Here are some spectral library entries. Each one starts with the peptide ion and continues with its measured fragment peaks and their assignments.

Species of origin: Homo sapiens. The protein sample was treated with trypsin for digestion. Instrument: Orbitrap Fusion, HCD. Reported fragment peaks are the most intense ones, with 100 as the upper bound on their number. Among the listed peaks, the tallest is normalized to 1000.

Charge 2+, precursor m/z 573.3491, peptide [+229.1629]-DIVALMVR
120.080|666
136.076|161
142.097|106
143.117|84
153.035|50
158.093|175 = y1-NH3
159.092|68
169.132|47
175.118|971 = y1
175.156|67
186.153|52
187.143|58
188.160|69
197.127|46
199.107|54
201.124|78
203.122|148
209.138|44
226.254|279
226.286|280
230.170|883 = cleaved tag
230.196|59
248.180|310
251.104|61
255.145|57
257.160|218 = y2-NH3
273.213|175
274.189|90 = y2
284.197|128 = int. IVA
301.208|136
315.266|47
316.170|77 = int. ALM
329.239|141
343.255|69
345.197|458 = b1
359.213|60
376.276|387
383.198|64
388.202|121 = y3-NH3
405.227|74 = y3
420.280|92
430.285|111 = a2
433.297|75
448.274|604
458.279|303 = b2
459.288|56
473.330|208
501.328|63
505.337|68
512.298|73
518.307|66 = y4
545.361|178
557.349|427 = b3
589.354|133 = y5
627.396|67
628.386|1000 = b4
628.510|80
644.399|196
675.356|109
688.417|162 = y6
713.480|91 = a5
741.470|642 = b5
763.183|53
787.476|63
790.383|113
801.502|489 = y7
872.501|226 = b6
916.536|161
960.496|63
987.574|192
988.561|542
Certainty: 0.99

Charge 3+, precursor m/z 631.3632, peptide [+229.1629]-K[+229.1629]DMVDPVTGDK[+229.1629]
133.031|14
136.075|20
137.929|16
169.133|78 = int. PV-CO
173.149|25
175.119|18
175.156|23
176.160|26
186.152|24
188.160|23
193.345|13
197.128|50 = int. PV
213.087|21 = int. DP
217.081|37
226.276|100
229.166|19
230.170|318 = cleaved tag
245.076|21
248.181|32
294.218|25 = b1^2+
298.175|19 = int. PVT
312.413|16
315.259|30
315.739|52
318.299|13
330.269|16
343.254|30
351.228|41
351.730|525 = b2^2+
376.275|323 = y1
403.255|42
412.902|15
414.246|24 = y6-H2O^2+
417.250|186 = b3^2+
423.245|13 = y6^2+
430.292|26
452.786|139
466.287|18
466.785|97 = b4^2+
473.293|16 = y2-H2O
475.299|38
480.304|32
488.305|63
491.300|46 = y2
493.246|17
516.298|23
523.798|99
524.298|1000 = b5^2+
528.835|21
545.330|30
546.323|20
548.323|182 = y3
550.831|14
551.331|18
559.326|35
572.822|91 = b6^2+
600.347|36
605.345|17
608.358|43
622.359|32 = b7^2+
625.362|14 = parent-H2O^3+
648.364|17
649.370|346 = y4
663.891|22
688.190|14
688.372|54
702.450|60 = b2
748.442|80 = y5
749.437|29
759.399|19
803.397|110
805.506|16 = a3
827.469|19
833.491|41 = b3
845.490|376 = y6
867.468|18
867.973|71
869.963|15
873.447|19
889.461|41
890.462|98
891.469|102
904.419|21
932.412|82
933.427|31
960.517|46 = y7
1047.588|162 = b5
1118.273|16
1420.339|20
1470.164|15
Certainty: 0.99

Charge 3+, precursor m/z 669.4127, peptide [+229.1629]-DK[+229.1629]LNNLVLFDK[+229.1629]
120.080|527 = F immonium
136.075|300
159.091|48
171.091|57
172.086|104
173.149|69
175.119|159
175.156|42
176.159|60
183.055|811
186.154|44
188.159|71
226.118|83
226.254|55
226.287|54
227.102|74
230.170|1000 = cleaved tag
248.180|191
313.151|52
315.258|99
318.123|50
343.253|189
345.196|143 = b1
351.730|47 = b2^2+
355.160|72
357.726|79
358.227|96
371.726|47
376.275|926 = y1
394.275|72
405.221|92
447.312|42
456.340|91
465.294|194 = b4^2+
471.314|45
473.329|93
477.776|59
487.304|48
489.358|118
491.303|223 = y2
491.772|93
492.284|78
500.296|61
504.331|55
508.318|234
521.815|60
522.315|824 = b5^2+
539.335|48
543.366|63
545.275|115
555.806|57
556.343|66
557.337|61
560.397|348
564.859|468
570.333|57
578.354|61
578.856|512 = b6^2+
593.342|48
596.271|60
596.379|98
601.382|63
603.403|123
614.392|86
618.381|77
619.382|107 = b7-H2O^2+
620.372|60
628.391|281 = b7^2+
638.370|330 = y3
641.345|117
644.383|45 = y9-NH3^2+
645.397|44
664.072|46
664.359|45
684.932|49 = b8^2+
686.372|52
692.340|229
716.479|52
723.835|63
743.342|92
751.454|392 = y4
755.433|70
756.442|91
759.355|60
796.486|81
802.398|42
831.514|43 = y10^2+
850.525|180 = y5
886.485|48
924.543|48
925.053|87
963.603|48 = y6
966.605|42
978.469|42
1021.575|58
1043.618|107 = b5
1049.509|69
1156.703|61 = b6
1264.508|82
1265.531|56
Certainty: 0.99

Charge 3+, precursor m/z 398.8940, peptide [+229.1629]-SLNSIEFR
120.080|506 = F immonium
133.086|67
136.075|65
138.091|93
139.050|48
155.117|54
156.076|120
157.060|76
158.092|396 = y1-NH3
158.612|268
167.045|146
167.081|53
172.075|29
173.128|204 = int. SI-CO
173.149|41
175.118|667 = y1
175.156|53
183.113|32 = int. SI-H2O
184.071|31
184.097|26
185.092|39
188.159|28
189.101|50
190.097|108
201.123|44 = int. SI
201.649|85
211.108|32
215.139|28
217.114|31 = y3-H2O^2+
224.139|22
226.279|87
230.170|890 = cleaved tag
231.112|159
247.196|24
248.180|50
249.122|135 = int. EF-CO
252.134|26
255.168|28
259.108|39 = int. EF-H2O
262.153|22
277.118|22 = int. EF
284.667|95
287.188|24
289.206|137 = a1
293.181|35
293.671|47
299.191|46
304.218|29
305.159|172 = y2-NH3
307.178|106
315.258|131
317.201|770 = b1
322.186|793 = y2
327.213|37
329.238|30
330.272|22
331.217|27
334.228|27
341.210|36
342.129|31
343.253|356
345.195|31
350.217|33
359.210|138
360.281|27
376.275|429
384.274|34
402.291|243 = a2
412.273|60 = b2-H2O
416.190|87
416.254|30
429.296|49
430.285|691 = b2
433.219|241 = y3-H2O
433.294|22
434.205|101 = y3-NH3
444.299|98
447.312|194
451.229|1000 = y3
457.296|203
472.296|264
499.311|35
516.332|136 = a3
523.333|23
527.341|22
543.328|55
544.328|693 = b3
562.328|26
563.324|27
564.313|171 = y4
601.347|25
603.364|250 = a4
613.348|226 = b4-H2O
620.360|156
621.354|48
630.365|23
631.359|394 = b4
633.351|29
651.343|116 = y5
699.421|48
Certainty: 0.99

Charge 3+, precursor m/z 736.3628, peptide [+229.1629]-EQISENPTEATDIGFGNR
120.080|73 = F immonium
153.102|47
155.081|39
158.093|62 = y1-NH3
171.112|260 = int. IG
175.119|233 = y1
181.096|394 = int. PT-H2O
189.086|47 = int. SE-CO
195.076|40
199.071|120 = int. SE-H2O
199.107|142 = int. PT
201.123|46 = int. IS
205.097|36 = int. GF
212.102|50 = int. NP
213.087|53 = int. TE-H2O
217.081|124 = int. SE
226.080|84 = int. EN-H2O
226.277|124
230.143|33
230.170|224 = cleaved tag
231.097|45 = int. TE
241.080|39
244.092|52 = int. EN
251.104|35
270.109|41
272.135|67 = y2-NH3
278.113|69
279.097|61
282.144|39
284.123|52
289.160|33 = y2
295.139|76
301.207|35
310.139|147 = int. PTE-H2O
312.125|42
328.148|87 = int. PTE
329.157|70 = y3-NH3
331.126|69 = int. SEN
331.218|58 = a1
335.147|84
335.192|108
344.196|69
346.181|130 = y3
359.211|222 = b1
457.232|44
459.275|68 = a2
476.227|44 = y4-NH3
487.270|765 = b2
493.253|137 = y4
514.264|41
515.235|44
528.332|45
533.247|105 = y5-NH3
538.267|47
542.277|47
547.269|134
550.272|610 = y5
556.279|33
572.359|175 = a3
597.794|36
600.353|665 = b3
615.260|33 = int. PTEATD
627.399|44
635.363|110
646.331|49 = y6-NH3
659.396|44
663.356|888 = y6
669.375|159 = b4-H2O
687.387|450 = b4
704.409|48
770.426|41
778.383|342 = y7
788.431|232 = a5
789.450|76
798.418|137 = b5-H2O
815.435|51
816.428|791 = b5
833.451|112
844.393|42
861.414|34 = y8-H2O
879.430|376 = y8
885.450|140
902.478|204 = a6
912.455|55 = b6-H2O
913.450|144 = b6-NH3
929.459|34
930.471|1000 = b6
932.460|130 = y9-H2O
933.433|35 = y9-NH3
950.466|477 = y9
1061.500|175 = y10-H2O
1079.509|385 = y10
1162.550|61 = y11-H2O
1180.550|186 = y11
1190.542|66
1259.592|66 = y12-H2O
1277.591|124
1313.668|36
1314.685|37
1315.689|43
Certainty: 0.99